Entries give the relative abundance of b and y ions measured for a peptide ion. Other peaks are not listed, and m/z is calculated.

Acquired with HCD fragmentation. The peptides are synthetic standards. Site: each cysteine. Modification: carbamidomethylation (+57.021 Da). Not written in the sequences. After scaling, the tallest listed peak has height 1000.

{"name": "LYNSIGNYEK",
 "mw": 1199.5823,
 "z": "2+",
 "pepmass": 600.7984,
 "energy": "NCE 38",
 "MZ": [147.11, 276.16, 277.15, 391.20, 439.22, 478.23, 544.26, 553.26, 591.31, 610.28, 723.37, 810.40, 924.44, 925.44, 1087.51],
 "relInt": [193, 235, 395, 65, 396, 35, 6, 193, 6, 1000, 301, 395, 466, 143, 104],
 "assignment": ["y1", "y2", "b2", "b3", "y3", "b4", "y9^2", "y4", "b5", "y5", "y6", "y7", "y8", "b8", "y9"]}

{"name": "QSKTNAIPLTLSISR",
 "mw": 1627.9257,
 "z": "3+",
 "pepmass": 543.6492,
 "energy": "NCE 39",
 "MZ": [175.12, 216.10, 262.15, 315.66, 344.19, 375.24, 443.77, 445.24, 462.27, 500.31, 559.28, 575.35, 630.32, 676.40, 743.40, 789.48, 886.54],
 "relInt": [303, 63, 63, 12, 23, 64, 57, 66, 317, 28, 30, 220, 244, 686, 54, 245, 1000],
 "assignment": ["y1", "b2", "y2", "b6^2", "b3", "y3", "y8^2", "b4", "y4", "y9^2", "b5", "y5", "b6", "y6", "b7", "y7", "y8"]}

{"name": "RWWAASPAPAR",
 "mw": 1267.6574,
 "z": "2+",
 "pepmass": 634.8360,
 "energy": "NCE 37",
 "MZ": [175.12, 246.16, 343.21, 511.30, 598.33, 600.30, 669.37, 671.34, 740.40, 758.37, 926.46, 926.48, 1094.55, 1112.56],
 "relInt": [1000, 45, 57, 177, 67, 63, 146, 50, 344, 183, 917, 917, 74, 347],
 "assignment": ["y1", "y2", "y3", "y5", "y6", "b4", "y7", "b5", "y8", "b6", "b8", "y9", "b10", "y10"]}